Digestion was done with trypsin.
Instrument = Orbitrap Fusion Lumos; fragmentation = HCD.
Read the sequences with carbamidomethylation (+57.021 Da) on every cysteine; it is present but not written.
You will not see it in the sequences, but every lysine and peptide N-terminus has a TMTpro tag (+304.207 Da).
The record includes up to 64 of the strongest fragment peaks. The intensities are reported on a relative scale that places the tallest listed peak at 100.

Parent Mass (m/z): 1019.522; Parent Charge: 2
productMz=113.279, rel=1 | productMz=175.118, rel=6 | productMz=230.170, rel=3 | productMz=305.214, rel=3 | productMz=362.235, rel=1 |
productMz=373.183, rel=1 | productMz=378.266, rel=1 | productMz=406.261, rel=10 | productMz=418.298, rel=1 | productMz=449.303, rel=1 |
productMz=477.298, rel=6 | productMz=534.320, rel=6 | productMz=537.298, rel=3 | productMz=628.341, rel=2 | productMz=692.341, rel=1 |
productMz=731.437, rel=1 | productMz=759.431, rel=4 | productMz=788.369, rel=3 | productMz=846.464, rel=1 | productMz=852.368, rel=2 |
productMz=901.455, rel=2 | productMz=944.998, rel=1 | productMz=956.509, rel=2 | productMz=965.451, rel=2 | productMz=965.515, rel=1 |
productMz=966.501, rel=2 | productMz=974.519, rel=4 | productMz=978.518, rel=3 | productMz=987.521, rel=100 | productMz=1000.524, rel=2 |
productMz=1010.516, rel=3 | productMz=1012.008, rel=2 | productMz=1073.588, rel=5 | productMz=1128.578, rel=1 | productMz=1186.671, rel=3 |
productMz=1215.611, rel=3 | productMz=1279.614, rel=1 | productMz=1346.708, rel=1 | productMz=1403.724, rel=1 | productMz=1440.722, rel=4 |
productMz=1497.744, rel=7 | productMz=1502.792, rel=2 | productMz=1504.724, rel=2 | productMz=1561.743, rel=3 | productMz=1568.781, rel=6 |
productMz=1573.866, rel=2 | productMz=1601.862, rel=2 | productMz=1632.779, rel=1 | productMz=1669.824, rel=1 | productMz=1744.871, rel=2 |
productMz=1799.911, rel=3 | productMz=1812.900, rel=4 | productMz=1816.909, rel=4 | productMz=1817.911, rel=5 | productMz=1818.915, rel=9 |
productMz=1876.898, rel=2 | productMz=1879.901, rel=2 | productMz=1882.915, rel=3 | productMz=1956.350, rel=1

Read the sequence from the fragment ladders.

Precursor record: m/z 1019.522 | charge 2+ | neutral mass 2037.029 Da.

y-ion series, C-terminus onward, starting at 19.018 (water plus a proton):
y1 175.118: +156.100 = R
y? 692.341: +517.223 = a stretch that the mass alone does not identify
y? 852.368: +160.027 = C(+57.02)
y? 965.451: +113.083 = L/I
y? 1279.614: +314.163 = a stretch that the mass alone does not identify
y? 1504.724: +225.110 = a gap consistent with P + Q
y? 1561.743: +57.019 = G
y? 1632.779: +71.036 = A
MH+ exceeds the last y ion by 405.26, corresponding to T with the terminal +304.21

b series, N-terminal residue first, counted from a proton (1.007):
b1 406.261: +405.254 = T with the terminal +304.21
b2 477.298: +71.037 = A
b3 534.320: +57.022 = G
b5 759.431: +225.111 = a gap consistent with P + Q
b6 846.464: +87.033 = S
b7 974.519: +128.055 = Q
b8 1073.588: +99.069 = V
b9 1186.671: +113.083 = L/I
b10 1346.708: +160.037 = C(+57.02)
b11 1403.724: +57.016 = G
b12 1502.792: +99.068 = V
b13 1601.862: +99.070 = V
Remainder from the last b ion to MH+ minus water: 418.16 = a stretch that the mass alone does not identify

Joining the ladders at b 1601.862 and y 175.118: 262.06 = a gap consistent with D + M(+15.99), or M + M

So far the sequence reads TAG[225.111]SQVLCGVV[262.06]R, with masses in place of the unread parts. Each L may be isoleucine.

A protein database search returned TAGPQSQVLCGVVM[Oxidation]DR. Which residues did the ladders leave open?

225.111: PQ, 225.111 by calculation
262.06: M[Oxidation]D, 262.062 by calculation
The whole peptide comes to 2037.031 Da, against 2037.029 measured.

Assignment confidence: near certain, 99%
Matched peaks:
  175.118 y1
  305.214 intact tag
  373.183 y3-CH4SO
  378.266 a1
  406.261 b1
  449.303 a2
  477.298 b2
  534.320 b3
  628.341 y6-CH4SO
  692.341 y6
  731.437 a5
  759.431 b5
  788.369 y7-CH4SO
  846.464 b6
  852.368 y7
  901.455 y8-CH4SO
  956.509 b7-H2O
  965.451 y8
  974.519 b7
  987.521 precursor-CH4SO^2
  1000.524 y9-CH4SO
  1010.516 precursor-H2O^2
  1073.588 b8
  1128.578 y10-CH4SO
  1186.671 b9
  1215.611 y11-CH4SO
  1279.614 y11
  1346.708 b10
  1403.724 b11
  1440.722 y13-CH4SO
  1497.744 y14-CH4SO
  1502.792 b12
  1504.724 y13
  1561.743 y14
  1568.781 y15-CH4SO
  1573.866 a13
  1601.862 b13
  1632.779 y15